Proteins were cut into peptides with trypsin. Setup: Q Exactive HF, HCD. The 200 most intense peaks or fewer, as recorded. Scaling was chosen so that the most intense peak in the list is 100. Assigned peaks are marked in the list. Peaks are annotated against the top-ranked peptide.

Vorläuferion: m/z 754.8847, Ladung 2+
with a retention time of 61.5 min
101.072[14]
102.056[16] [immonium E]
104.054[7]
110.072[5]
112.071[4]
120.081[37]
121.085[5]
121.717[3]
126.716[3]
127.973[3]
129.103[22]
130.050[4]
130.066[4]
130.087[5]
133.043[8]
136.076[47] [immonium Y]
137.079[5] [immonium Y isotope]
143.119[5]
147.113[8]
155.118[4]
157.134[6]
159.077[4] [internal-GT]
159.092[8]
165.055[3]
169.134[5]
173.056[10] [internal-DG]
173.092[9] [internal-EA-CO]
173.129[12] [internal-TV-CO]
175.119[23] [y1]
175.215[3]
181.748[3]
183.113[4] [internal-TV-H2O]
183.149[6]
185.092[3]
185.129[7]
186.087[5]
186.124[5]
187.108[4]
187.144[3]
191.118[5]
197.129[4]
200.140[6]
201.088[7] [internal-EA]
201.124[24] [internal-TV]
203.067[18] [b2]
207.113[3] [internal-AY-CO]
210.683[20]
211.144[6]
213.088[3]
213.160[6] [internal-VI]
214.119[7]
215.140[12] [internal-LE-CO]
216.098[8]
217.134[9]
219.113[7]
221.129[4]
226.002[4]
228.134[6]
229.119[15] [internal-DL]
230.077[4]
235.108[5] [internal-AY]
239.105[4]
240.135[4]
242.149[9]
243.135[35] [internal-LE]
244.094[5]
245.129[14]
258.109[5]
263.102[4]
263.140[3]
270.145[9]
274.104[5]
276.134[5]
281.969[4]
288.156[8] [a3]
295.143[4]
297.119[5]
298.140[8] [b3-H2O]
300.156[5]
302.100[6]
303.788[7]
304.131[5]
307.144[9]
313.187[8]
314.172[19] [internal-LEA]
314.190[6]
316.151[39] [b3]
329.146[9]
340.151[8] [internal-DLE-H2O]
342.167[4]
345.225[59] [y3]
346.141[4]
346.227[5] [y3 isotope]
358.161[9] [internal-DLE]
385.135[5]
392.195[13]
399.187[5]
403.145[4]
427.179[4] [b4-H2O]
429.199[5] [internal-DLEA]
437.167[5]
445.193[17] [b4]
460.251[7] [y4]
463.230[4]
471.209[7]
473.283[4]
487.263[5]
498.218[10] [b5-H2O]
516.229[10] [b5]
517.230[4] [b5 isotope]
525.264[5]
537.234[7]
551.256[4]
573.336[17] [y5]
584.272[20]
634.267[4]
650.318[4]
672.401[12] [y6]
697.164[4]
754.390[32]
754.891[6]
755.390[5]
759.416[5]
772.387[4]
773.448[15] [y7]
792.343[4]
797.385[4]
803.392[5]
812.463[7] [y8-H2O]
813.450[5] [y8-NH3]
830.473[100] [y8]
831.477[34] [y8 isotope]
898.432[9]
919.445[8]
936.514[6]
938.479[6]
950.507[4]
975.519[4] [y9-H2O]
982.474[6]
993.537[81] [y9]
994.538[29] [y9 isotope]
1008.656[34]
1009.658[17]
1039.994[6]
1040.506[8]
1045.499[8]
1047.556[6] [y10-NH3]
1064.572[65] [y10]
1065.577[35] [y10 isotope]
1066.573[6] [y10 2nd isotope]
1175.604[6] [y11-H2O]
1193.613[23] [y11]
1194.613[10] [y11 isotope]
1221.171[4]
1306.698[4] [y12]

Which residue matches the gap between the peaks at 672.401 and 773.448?
Taking the difference yields 101.047, in agreement with threonine (T), residue mass 101.048.

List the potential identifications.
SDLEAYGTVIDGLR
Posterior probability: 99%
Also possible: none close